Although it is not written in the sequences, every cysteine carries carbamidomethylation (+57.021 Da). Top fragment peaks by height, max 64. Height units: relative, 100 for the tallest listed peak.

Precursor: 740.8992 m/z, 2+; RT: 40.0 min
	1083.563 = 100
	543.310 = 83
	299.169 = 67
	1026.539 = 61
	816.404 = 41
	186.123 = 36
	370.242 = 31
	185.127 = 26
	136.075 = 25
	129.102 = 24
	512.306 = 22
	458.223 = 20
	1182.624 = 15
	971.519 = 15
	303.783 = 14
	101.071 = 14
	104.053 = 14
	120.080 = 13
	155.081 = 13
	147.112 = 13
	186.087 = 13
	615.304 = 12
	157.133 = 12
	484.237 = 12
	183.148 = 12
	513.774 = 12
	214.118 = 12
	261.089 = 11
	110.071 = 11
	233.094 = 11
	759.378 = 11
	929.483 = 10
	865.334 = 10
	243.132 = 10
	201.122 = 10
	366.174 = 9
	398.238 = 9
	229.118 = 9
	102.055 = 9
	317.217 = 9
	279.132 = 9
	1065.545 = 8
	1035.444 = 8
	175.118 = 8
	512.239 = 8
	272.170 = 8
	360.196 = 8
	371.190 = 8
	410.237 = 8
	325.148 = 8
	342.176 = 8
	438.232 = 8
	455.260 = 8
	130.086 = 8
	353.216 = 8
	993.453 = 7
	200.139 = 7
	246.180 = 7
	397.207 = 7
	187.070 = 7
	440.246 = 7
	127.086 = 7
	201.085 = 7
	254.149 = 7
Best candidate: LANVGPIGTDPEAVK 99%
Modified residues: none
Formula: C65H109N17O22
Monoisotopic mass: 1479.7933 Da
Intensity explained: 67%
Cleavages seen: 11 of 14
Source protein: Nesprin-1-like (LOC116308019, A0A6P8J3K3)
Measured neutral mass: 1479.784 Da
Cleavage: one end was not made by the enzyme
Residues the ladder does not order: L1-A2, T9-D10, P11-E12
Matched peaks: 102.06 imm. E, 127.09 int(GP-CO), 129.10 y1-H2O, 130.09 y1-NH3, 147.11 y1, 155.08 int(GP), 157.13 a2, 185.13 b2, 186.09 int(AN), 186.12 int(NV-CO), 201.09 int(EA), 214.12 int(NV), 246.18 y2, 254.15 int(VGP), 299.17 b3, 317.22 y3, 342.18 int(ANVG), 370.24 a4, 371.19 y7-H2O++, 397.21 int(PEAV), 398.24 b4, 438.23 b5-NH3, 455.26 b5, 484.24 int(PIGTD), 513.77 y10++, 543.31 y5, 759.38 y7, 816.40 y8, 929.48 y9, 1026.54 y10, 1065.55 y11-H2O, 1083.56 y11, 1182.62 y12

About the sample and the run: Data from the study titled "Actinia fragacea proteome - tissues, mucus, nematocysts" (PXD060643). Sample species: Actinia fragacea. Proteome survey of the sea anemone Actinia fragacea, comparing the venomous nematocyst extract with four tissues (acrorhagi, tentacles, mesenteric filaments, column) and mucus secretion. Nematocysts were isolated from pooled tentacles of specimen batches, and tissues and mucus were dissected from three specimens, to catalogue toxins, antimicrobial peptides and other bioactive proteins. Digestion was done with trypsin. The instrument was Q Exactive HF, and the fragmentation method was HCD.